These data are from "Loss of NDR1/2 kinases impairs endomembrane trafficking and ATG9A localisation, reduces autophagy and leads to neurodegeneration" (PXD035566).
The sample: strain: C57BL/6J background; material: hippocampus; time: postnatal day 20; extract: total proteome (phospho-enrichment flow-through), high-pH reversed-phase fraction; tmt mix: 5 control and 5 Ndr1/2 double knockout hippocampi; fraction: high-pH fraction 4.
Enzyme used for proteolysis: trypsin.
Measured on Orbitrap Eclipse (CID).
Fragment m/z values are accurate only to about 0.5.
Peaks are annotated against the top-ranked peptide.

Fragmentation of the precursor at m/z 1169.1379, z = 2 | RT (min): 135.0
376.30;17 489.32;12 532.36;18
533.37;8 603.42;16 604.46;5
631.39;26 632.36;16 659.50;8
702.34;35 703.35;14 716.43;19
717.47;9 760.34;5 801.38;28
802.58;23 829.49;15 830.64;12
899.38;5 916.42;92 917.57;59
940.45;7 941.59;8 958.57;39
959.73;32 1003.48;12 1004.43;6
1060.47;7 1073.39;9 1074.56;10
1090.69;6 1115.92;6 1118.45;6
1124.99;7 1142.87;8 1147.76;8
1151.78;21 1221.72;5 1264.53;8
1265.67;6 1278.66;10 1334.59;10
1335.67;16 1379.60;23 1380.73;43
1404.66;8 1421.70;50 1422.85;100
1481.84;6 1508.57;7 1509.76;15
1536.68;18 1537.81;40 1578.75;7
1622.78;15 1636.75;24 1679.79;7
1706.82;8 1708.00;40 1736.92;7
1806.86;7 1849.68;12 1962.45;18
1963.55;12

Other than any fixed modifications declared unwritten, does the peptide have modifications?
Yes, this peptide has a TMT 6/10/11-plex tag on the N-terminus and a TMT 6/10/11-plex tag on K19.

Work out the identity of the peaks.
y1 (376.30), y2 (489.32), y4 (659.50), y5 (716.43), y6 (829.49), y7 (958.57), y8 (1073.39), y11 (1334.59), y12 (1421.70), y13 (1536.68), y15 (1706.82), b3 (532.36), b4 (631.39), b5 (702.34), b6 (801.38), b7 (916.42), b8 (1003.48), b9 (1060.47), b11 (1264.53), b12 (1379.60), b13 (1508.57), y7-H2O (940.45), y7-NH3 (941.59), y12-NH3 (1404.66), b7-NH3 (899.38), a4 (603.42), b3 M+1 (533.37), b5 M+1 (703.35), y5 M+1 (717.47), b7 M+1 (917.57), b8 M+1 (1004.43), b11 M+1 (1265.67)

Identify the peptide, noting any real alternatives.
(tmt)-STNVAVDSGGFDELGGLLK(tmt), high

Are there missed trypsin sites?
No site was missed.

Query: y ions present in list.
y1, y2, y4, y5, y6, y7, y8, y11, y12, y13 and y15.